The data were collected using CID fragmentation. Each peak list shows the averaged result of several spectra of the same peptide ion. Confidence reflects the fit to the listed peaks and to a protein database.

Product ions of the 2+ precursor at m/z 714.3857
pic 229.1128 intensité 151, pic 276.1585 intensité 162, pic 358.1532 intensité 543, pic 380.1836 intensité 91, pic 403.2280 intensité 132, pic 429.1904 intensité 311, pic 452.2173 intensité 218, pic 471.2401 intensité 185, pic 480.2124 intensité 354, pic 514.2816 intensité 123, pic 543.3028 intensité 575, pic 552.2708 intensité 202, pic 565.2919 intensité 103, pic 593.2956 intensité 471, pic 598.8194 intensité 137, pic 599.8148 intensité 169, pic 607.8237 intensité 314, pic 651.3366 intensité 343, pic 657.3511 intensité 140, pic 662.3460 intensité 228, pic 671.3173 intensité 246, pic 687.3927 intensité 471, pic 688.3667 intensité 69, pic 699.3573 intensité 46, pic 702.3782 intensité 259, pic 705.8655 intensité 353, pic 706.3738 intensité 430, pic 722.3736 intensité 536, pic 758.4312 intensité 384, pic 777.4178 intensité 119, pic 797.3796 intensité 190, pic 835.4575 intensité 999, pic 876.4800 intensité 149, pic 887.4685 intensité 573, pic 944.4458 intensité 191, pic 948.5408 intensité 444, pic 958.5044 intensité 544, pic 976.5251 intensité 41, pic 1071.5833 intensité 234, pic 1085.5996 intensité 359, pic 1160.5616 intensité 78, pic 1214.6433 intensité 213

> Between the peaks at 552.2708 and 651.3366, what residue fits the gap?
Gap of 99.0658 observed, consistent with residue mass 99.0684 for valine (V).

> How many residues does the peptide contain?
The peptide is 12 residues long.

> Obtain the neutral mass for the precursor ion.
First m/z − 1.00728, then × 2: 1426.757 Da.

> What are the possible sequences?
* NVEHLLAVFETR, 0.99

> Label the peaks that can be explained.
  229.1128 internal-VE
  276.1585 y2
  380.1836 internal-EHL
  452.2173 a4
  480.2124 b4
  543.3028 y9++
  552.2708 y4
  593.2956 b5
  598.8194 y10-H2O++
  607.8237 y10++
  651.3366 y5
  657.3511 y11++
  688.3667 b6-H2O
  705.8655 p-NH3++
  706.3738 b6
  722.3736 y6
  777.4178 b7
  835.4575 y7
  876.4800 b8
  948.5408 y8
  1085.5996 y9
  1214.6433 y10